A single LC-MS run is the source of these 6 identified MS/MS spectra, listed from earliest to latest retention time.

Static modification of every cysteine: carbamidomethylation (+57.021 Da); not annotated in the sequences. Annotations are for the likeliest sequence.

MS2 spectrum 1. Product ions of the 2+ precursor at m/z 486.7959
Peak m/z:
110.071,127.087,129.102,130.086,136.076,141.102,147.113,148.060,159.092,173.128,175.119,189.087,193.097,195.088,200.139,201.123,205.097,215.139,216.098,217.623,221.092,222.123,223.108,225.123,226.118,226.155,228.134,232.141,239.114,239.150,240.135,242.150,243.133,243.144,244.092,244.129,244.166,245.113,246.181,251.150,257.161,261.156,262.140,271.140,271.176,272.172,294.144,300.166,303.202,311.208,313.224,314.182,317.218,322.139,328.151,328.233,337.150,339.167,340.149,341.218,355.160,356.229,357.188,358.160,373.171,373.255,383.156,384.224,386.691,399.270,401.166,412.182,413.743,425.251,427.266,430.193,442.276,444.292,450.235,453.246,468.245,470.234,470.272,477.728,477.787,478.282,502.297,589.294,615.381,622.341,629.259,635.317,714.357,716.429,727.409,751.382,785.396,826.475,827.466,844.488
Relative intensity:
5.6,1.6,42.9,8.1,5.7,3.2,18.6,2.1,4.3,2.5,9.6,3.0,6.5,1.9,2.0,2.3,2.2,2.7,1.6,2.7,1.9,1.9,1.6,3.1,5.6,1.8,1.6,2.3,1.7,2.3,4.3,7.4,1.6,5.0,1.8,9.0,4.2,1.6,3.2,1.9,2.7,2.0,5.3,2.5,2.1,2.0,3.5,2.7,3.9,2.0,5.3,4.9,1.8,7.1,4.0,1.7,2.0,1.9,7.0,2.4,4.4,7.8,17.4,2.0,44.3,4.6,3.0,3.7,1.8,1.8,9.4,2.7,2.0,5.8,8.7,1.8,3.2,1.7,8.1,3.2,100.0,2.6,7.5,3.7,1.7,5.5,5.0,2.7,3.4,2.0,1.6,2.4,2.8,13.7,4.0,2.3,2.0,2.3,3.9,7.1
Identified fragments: y1 at 147.11 | y2 at 246.18 | y3 at 317.22 | y5 at 502.30 | y6 at 615.38 | y7 at 716.43 | y8 at 844.49 | b2 at 257.16 | b7 at 727.41 | b8 at 826.48 | b8++ at 413.74 | y1-H2O at 129.10 | y1-NH3 at 130.09 | y4-H2O at 427.27 | y8-NH3 at 827.47 | b2-H2O at 239.15 | b2-NH3 at 240.14 | prec-H2O++ at 477.79 | prec-NH3++ at 478.28
Top hit: KQTIGQAVK
Estimated probability: 0.99
Modifications: none; Theoretical neutral mass: 971.5764 Da; Explained intensity: 25%; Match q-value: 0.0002

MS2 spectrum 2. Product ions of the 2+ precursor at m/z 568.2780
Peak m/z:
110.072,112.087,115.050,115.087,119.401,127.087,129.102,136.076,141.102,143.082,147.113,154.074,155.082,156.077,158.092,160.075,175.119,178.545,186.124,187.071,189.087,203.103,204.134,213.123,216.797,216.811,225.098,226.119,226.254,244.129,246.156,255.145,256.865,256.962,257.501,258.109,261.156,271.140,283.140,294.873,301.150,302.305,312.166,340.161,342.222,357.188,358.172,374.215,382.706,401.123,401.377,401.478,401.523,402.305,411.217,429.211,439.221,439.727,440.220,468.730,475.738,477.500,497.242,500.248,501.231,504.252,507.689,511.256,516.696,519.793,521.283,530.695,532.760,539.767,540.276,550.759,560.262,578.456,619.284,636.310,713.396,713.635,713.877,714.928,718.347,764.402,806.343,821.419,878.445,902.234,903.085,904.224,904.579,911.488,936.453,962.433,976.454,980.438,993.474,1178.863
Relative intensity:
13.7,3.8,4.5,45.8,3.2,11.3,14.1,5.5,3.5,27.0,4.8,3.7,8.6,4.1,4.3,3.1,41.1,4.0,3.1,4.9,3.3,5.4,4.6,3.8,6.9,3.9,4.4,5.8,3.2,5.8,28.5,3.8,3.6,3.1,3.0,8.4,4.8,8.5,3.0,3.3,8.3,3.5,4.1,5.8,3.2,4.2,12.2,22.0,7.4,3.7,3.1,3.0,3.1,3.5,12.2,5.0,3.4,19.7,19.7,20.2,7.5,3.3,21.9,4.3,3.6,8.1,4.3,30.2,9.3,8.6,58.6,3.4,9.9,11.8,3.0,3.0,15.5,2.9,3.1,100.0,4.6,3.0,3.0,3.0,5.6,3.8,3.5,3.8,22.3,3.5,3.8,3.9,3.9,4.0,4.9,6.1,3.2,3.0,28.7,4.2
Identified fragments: y1 at 175.12 | y2 at 246.16 | y3 at 374.22 | y4 at 521.28 | y5 at 636.31 | y6 at 878.45 | y6++ at 439.73 | y7 at 993.47 | y7++ at 497.24 | y8++ at 532.76 | b2 at 143.08 | b3 at 258.11 | b4 at 500.25 | y1-NH3 at 158.09 | y3-NH3 at 357.19 | y4-NH3 at 504.25 | y5-NH3 at 619.28 | y7-NH3 at 976.45 | a2 at 115.09 | internal-AD at 187.07 | internal-DK[GG] at 358.17 | internal-ADK[GG] at 429.21 | immonium R-NH3 at 112.09
Top hit: AADK[GG]DFQAR
Estimated probability: 0.99
Modifications: a diglycine remnant of ubiquitin on K4; Theoretical neutral mass: 1134.5418 Da; Explained intensity: 52%; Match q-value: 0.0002

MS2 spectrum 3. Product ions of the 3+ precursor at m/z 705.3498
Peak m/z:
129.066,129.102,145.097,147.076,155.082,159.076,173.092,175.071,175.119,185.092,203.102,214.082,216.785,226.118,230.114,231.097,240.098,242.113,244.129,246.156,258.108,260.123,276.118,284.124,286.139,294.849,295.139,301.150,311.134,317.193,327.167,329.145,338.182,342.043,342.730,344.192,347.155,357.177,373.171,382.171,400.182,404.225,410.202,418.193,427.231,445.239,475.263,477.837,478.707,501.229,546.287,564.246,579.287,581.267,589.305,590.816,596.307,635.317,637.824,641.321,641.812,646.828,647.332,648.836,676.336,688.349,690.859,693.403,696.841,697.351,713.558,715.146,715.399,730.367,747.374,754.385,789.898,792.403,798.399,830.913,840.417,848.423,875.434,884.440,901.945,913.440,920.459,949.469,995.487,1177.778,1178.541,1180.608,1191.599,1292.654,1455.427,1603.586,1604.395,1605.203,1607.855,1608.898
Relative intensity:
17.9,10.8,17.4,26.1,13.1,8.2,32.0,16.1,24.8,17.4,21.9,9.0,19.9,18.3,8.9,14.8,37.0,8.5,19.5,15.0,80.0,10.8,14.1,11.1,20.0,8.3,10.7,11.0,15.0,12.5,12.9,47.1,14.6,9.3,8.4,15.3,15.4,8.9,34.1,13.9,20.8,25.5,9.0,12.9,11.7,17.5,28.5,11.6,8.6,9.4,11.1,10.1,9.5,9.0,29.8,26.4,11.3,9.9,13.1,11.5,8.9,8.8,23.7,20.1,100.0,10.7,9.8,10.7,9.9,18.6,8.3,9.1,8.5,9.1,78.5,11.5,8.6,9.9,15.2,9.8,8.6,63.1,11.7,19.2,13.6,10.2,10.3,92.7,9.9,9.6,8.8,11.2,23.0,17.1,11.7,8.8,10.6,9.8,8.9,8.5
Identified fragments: y1 at 175.12 | y2 at 246.16 | y3 at 317.19 | y4 at 404.23 | y5 at 475.26 | y6 at 589.31 | y7 at 676.34 | y8 at 747.37 | y9 at 848.42 | y10 at 949.47 | y11 at 1191.60 | y11++ at 596.31 | y12 at 1292.65 | y12++ at 646.83 | y13++ at 697.35 | y15++ at 798.40 | y17++ at 884.44 | b2 at 175.07 | b3 at 276.12 | b4 at 347.16 | b5 at 418.19 | y12-H2O++ at 637.82 | y13-H2O++ at 688.35 | y16-NH3++ at 840.42 | y17-H2O++ at 875.43 | b3-H2O at 258.11 | b4-H2O at 329.15 | b5-H2O at 400.18 | b6-H2O at 501.23 | a2 at 147.08 | internal-TA-CO at 145.10 | internal-TA-H2O at 155.08 | internal-AS at 159.08 | internal-TA at 173.09 | internal-TT-H2O at 185.09 | internal-TT at 203.10 | internal-TAA-H2O at 226.12 | internal-ASA at 230.11 | internal-STA-H2O at 242.11 | internal-TAA at 244.13 | internal-STA at 260.12 | internal-ASAA at 301.15 | internal-TK[GG] at 344.19 | internal-TTK[GG]-H2O at 427.23 | internal-TTK[GG] at 445.24 | internal-TTTK[GG] at 546.29
Top hit: SSTAATTTTTK[GG]TTASNASAAR
Estimated probability: 0.99
Modifications: a diglycine remnant of ubiquitin on K11; Theoretical neutral mass: 2113.0247 Da; Explained intensity: 62%; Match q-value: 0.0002

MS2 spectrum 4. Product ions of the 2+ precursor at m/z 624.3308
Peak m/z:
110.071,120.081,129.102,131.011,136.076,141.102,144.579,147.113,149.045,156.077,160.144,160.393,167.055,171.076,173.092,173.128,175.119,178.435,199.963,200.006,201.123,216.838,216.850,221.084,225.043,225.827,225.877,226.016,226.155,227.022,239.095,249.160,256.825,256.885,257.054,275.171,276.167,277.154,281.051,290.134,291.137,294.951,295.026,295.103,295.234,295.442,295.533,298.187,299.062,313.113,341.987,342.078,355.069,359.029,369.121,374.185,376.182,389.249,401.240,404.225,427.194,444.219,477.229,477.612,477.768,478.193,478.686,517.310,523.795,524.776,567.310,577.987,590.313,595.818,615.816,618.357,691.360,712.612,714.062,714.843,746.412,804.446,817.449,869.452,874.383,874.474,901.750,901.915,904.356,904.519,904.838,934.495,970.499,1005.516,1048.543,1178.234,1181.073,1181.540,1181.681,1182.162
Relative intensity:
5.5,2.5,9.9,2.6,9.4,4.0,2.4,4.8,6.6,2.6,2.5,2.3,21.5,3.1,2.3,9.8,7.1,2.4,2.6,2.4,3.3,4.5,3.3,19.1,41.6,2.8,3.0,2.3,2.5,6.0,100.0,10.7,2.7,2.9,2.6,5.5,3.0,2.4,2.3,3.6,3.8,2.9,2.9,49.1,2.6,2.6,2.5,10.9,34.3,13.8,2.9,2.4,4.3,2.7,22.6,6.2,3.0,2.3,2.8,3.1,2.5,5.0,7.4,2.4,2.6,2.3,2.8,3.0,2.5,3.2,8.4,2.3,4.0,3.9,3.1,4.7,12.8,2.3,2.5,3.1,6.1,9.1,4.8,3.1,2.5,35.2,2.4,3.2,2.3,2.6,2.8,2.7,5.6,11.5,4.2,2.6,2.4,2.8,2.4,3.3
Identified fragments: y1 at 175.12 | y2 at 276.17 | y3 at 404.23 | y4 at 517.31 | y5 at 618.36 | y6 at 746.41 | y7 at 817.45 | y8 at 874.47 | y9 at 1005.52 | b2 at 374.19 | prec-NH3++ at 615.82
Top hit: K[GG]MGAQTLQTR
Estimated probability: 0.90
Modifications: a diglycine remnant of ubiquitin on K1; Theoretical neutral mass: 1246.6452 Da; Explained intensity: 13%; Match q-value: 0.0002

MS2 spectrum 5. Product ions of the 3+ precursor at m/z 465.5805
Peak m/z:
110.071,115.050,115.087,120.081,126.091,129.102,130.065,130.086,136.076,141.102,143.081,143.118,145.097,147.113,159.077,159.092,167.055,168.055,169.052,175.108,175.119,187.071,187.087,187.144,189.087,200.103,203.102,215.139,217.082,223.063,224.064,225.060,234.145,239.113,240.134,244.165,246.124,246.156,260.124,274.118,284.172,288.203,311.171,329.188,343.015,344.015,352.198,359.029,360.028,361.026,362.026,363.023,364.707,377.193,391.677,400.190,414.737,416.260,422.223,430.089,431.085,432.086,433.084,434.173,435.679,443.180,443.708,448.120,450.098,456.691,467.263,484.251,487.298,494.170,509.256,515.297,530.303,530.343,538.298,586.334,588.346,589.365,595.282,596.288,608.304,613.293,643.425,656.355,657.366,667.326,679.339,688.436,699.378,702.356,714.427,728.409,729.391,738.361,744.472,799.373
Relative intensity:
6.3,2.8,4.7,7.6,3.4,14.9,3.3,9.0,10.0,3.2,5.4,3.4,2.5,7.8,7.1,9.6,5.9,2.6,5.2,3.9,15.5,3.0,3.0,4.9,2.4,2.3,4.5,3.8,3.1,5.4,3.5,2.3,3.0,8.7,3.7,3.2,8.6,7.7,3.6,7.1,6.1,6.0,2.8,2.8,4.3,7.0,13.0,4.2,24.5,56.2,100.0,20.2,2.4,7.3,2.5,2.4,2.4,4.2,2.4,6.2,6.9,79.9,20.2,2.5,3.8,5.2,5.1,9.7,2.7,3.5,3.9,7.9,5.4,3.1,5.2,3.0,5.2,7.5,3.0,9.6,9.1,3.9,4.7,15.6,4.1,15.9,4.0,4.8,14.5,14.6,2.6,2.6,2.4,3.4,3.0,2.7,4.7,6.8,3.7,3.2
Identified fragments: y1 at 147.11 | y2 at 234.15 | y4 at 422.22 | y5 at 509.26 | y6 at 596.29 | y7 at 667.33 | y8 at 738.36 | b5 at 515.30 | b6 at 586.33 | b7 at 657.37 | b7++ at 329.19 | b8 at 728.41 | b8++ at 364.71 | y1-H2O at 129.10 | y1-NH3 at 130.09 | y4-NH3++ at 203.10 | y5-H2O++ at 246.12 | a5 at 487.30 | immonium F at 120.08
Top hit: FKAPAAAAASSSTSK
Estimated probability: 0.99
Modifications: none; Theoretical neutral mass: 1393.7201 Da; Explained intensity: 17%; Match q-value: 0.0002

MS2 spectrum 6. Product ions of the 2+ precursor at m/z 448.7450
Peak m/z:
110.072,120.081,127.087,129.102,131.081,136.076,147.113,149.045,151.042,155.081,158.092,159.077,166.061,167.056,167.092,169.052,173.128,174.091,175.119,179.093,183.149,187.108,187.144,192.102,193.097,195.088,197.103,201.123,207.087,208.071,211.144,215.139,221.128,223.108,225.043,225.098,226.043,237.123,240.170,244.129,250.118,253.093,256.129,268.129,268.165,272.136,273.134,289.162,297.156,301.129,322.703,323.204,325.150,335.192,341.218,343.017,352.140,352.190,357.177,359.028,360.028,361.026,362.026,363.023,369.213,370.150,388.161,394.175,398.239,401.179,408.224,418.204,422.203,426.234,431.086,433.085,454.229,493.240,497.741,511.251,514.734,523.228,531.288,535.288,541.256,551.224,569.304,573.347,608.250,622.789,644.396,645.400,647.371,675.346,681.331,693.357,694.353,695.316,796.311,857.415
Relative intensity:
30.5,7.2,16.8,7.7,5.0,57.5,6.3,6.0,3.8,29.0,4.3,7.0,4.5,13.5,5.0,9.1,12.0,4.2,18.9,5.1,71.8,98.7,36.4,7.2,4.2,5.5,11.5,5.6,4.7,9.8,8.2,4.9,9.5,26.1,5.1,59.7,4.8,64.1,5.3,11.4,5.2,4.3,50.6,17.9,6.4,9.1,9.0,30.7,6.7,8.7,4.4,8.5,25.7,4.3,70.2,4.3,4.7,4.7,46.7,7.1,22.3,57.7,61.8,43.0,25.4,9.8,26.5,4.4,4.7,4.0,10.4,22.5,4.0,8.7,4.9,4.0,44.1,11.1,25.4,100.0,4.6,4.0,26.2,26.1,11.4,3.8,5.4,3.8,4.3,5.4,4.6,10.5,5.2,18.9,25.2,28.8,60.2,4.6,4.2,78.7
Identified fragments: y1 at 147.11 | y5 at 569.30 | b6 at 693.36 | y1-H2O at 129.10 | y2-NH3 at 187.11 | b6-H2O at 675.35 | a2 at 201.12 | immonium H at 110.07
Top hit: LDVHDLGK
Estimated probability: 0.90
Modifications: none; Theoretical neutral mass: 895.4763 Da; Explained intensity: 11%; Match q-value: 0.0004

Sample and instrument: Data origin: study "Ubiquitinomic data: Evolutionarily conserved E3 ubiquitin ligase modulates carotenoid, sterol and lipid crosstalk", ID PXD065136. The origin of the sample is Phaffia rhodozyma. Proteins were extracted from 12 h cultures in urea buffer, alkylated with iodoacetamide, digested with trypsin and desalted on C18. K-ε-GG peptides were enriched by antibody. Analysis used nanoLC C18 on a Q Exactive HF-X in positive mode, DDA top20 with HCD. Experimental condition: strain: CBS 6938; genotype: wild type; material: cells; time: 12 h culture; extract: K-ε-GG ubiquitin remnant peptide enrichment. enzyme=trypsin. Tandem mass spectra were obtained on Q Exactive HF-X by means of HCD fragmentation.